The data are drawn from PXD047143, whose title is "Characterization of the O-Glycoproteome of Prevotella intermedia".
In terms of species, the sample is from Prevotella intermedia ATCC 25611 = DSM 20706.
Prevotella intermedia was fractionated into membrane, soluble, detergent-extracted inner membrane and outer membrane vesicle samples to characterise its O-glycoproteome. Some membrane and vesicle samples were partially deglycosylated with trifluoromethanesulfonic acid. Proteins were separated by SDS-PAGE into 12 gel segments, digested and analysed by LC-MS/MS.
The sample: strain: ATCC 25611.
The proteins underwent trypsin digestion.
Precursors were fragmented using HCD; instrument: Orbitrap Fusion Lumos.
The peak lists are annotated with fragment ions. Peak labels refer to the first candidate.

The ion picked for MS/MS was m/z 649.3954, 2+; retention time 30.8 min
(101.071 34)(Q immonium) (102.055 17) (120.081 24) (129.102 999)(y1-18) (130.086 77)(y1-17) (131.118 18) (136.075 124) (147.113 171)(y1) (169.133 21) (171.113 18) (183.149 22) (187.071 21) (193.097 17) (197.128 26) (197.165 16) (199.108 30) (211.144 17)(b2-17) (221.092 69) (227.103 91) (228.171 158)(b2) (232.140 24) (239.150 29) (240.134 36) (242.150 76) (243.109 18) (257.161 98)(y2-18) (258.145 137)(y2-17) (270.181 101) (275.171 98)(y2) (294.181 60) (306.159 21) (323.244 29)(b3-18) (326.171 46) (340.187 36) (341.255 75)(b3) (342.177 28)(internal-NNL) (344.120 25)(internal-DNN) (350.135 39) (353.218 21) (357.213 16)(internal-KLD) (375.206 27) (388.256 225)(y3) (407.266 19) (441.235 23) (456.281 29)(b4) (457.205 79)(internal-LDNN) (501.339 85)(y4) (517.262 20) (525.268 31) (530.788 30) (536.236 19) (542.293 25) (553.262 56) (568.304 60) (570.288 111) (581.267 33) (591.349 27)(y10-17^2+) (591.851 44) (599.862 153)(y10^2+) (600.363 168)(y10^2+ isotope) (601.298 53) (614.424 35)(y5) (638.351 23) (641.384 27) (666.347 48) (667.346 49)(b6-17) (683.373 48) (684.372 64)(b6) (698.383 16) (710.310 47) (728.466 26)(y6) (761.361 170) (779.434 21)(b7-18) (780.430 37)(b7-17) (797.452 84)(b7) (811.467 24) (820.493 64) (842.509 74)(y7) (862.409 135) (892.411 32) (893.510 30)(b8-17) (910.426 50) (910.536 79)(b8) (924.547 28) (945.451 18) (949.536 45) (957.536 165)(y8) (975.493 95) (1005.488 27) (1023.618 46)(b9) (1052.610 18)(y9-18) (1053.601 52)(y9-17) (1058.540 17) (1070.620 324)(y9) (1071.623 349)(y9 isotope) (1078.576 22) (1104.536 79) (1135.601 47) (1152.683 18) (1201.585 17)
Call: VKLDNNLILQK (firm)
Calculated monoisotopic mass: 1296.7765 Da | Precursor error: -0.2 ppm